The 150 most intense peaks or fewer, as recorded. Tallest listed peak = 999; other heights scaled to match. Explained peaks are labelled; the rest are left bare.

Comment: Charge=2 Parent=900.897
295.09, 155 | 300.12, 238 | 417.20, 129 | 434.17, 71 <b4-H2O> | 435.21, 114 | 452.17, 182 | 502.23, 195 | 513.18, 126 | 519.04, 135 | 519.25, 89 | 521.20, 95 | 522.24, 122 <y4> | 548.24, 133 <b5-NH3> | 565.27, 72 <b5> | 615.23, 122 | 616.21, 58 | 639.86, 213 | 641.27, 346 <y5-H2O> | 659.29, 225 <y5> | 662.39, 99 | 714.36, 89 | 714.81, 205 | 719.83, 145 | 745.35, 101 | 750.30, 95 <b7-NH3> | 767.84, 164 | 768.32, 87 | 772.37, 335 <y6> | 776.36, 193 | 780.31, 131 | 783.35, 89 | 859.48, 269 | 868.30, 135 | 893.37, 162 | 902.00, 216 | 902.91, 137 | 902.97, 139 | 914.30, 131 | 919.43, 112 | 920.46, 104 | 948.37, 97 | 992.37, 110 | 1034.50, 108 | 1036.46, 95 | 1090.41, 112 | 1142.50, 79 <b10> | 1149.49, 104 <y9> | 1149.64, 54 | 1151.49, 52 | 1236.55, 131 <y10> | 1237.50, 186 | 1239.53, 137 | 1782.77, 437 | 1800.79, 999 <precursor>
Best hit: SYNSLSDDFLHSC(cam)QK, probability 90%
Modified residues: carbamidomethylation on C13; Molecular formula: C76H113N21O28S; Backbone bonds with an ion: 5 of 14

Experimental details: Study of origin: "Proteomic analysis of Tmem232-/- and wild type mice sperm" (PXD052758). The sample originates from Mus musculus. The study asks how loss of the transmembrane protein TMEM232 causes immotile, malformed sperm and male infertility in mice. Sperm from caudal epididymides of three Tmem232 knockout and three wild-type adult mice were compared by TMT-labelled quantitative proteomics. The sample: material: sperm from caudal epididymis; time: 8 weeks old; multiplexed genotypes: Tmem232 knockout and wild type. Proteolysis: trypsin. These spectra were measured on timsTOF Pro. The software merged each recognised isotope cluster into one peak at charge 1.